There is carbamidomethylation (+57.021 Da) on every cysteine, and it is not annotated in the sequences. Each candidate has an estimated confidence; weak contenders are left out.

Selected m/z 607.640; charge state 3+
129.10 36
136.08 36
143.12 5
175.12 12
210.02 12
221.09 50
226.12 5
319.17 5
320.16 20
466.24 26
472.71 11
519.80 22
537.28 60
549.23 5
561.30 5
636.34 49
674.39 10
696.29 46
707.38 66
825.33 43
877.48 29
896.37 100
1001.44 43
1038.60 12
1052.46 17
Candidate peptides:
1) HFVSSSGGNAGLAVAYAGR: 0.90
Modifications: none
Chemical formula: C79H121N25O25
Calculated monoisotopic mass: 1819.8965 Da
From protein: L-serine ammonia-lyase (PP_2930, Q88IR9)
Measured neutral mass: 1819.898 Da
Assignments: 136.08 = immonium Y | 175.12 = y1+ | 466.24 = y4+ | 472.71 = b10++ | 537.28 = y5+ | 636.34 = y6+ | 707.38 = y7+ | 877.48 = y9+ | 1001.44 = b11+
Apparently also in the isolation window: YGVAEFDDSGR [z=2] - 221.09 = b2+ | 319.17 = y3+ | 320.16 = b3+ | 696.29 = y6+ | 825.33 = y7+ | 896.37 = y8+ | 1052.46 = y10+

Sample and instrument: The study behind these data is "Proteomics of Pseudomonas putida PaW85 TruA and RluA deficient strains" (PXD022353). The sample originates from Pseudomonas putida KT2440. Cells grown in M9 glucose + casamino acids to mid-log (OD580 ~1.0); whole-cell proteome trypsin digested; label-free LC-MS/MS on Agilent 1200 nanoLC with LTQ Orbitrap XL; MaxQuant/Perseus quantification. Experimental condition: strain: PaW85 (KT2440 isogenic); material: whole cells; genotype: wild type; medium: M9 glucose + casamino acids; time: mid-log phase. Enzyme used for proteolysis: trypsin. Instrument of acquisition: LTQ Orbitrap XL.